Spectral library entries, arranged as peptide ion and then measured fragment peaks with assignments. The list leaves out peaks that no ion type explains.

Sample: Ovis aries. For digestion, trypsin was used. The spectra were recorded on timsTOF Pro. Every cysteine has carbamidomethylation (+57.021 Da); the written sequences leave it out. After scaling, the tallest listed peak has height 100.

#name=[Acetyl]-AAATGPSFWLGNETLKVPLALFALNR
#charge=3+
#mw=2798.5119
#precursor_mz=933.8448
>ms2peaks
228.14  7 = a3 | 256.13  31 = b3 | 339.17  28 = b4-H2O
357.18  24 = b4 | 396.19  38 = b5-H2O | 473.28  9 = y4
507.81  9 = y9^2 | 580.27  8 = b7-H2O | 620.35  11 = y5
727.34  9 = b8-H2O | 728.45  10 = y13^2 | 733.44  6 = y6
804.47  9 = y7 | 878.50  31 = y16^2 | 917.55  6 = y8
997.59  8 = y9-NH3 | 1014.61  100 = y9 | 1028.09  24 = y18^2
1113.68  13 = y10 | 1193.66  61 = y21^2 | 1222.18  48 = y22^2
1222.68  88 = y22^2 iso1 | 1241.77  8 = y11 | 1272.70  17 = y23^2
1273.21  47 = y23^2 iso1
END
Match probability: 99%

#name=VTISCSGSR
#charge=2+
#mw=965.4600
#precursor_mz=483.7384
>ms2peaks
274.61  9 = y5-H2O^2 | 319.17  11 = y3 | 389.18  24 = y4-NH3
401.24  6 = b4 | 406.21  52 = y4 | 425.20  16 = y8-H2O^2
434.20  8 = y8^2 | 474.73  4 = precursor-H2O^2 | 475.22  6 = precursor-NH3^2
549.21  7 = y5-NH3 | 566.24  100 = y5 | 850.38  11 = y8-NH3
867.40  83 = y8
END
Match probability: 95%

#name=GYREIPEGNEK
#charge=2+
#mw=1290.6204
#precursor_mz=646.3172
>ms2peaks
258.14  16 = y2-H2O | 430.20  7 = y4-NH3 | 447.22  67 = y4
506.24  16 = b4 | 573.26  12 = b10^2 | 576.26  7 = y5
591.32  25 = a5 | 619.32  100 = b5 | 637.80  49 = precursor-NH3^2
655.30  18 = y6-H2O | 673.31  39 = y6 | 768.38  4 = y7-H2O
845.42  11 = b7 | 902.44  27 = b8 | 1016.47  7 = b9
1017.48  7 = b9 iso1 | 1145.53  24 = b10
END
Match probability: 99%

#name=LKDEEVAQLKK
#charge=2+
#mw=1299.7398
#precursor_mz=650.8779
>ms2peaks
275.21  10 = y2 | 340.19  6 = b3-NH3 | 388.30  25 = y3
473.19  21 = DEEV internal | 521.77  12 = y9-NH3^2 | 585.82  5 = y10-NH3^2
587.39  7 = y5 | 594.33  100 = y10^2 | 641.88  5 = precursor-H2O^2
686.46  9 = y6 | 714.37  7 = b6 | 815.49  16 = y7
944.54  26 = y8 | 1041.56  10 = y9-H2O | 1059.57  64 = y9
1187.68  6 = y10
END
Match probability: 99%

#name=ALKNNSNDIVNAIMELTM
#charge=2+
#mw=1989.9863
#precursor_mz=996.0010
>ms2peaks
364.19  19 = y3 | 430.21  23 = NAIM internal | 475.22  32 = y4-H2O
487.26  20 = IMEL internal | 541.32  15 = b5 | 592.31  14 = b11^2
619.31  15 = b12-NH3^2 | 624.27  44 = y5 | 627.83  100 = b12^2
684.37  16 = b13^2 | 749.89  18 = b14^2 | 805.90  37 = b15-NH3^2
814.41  59 = b15^2 | 857.41  22 = b8 | 870.94  55 = b16^2
921.48  29 = b17^2 | 970.50  38 = b9 | 987.01  22 = precursor-H2O^2
987.49  28 = precursor-NH3^2 | 1069.56  18 = b10 | 1183.60  15 = b11
1254.66  32 = b12 | 1498.79  24 = b14
END
Match probability: 99%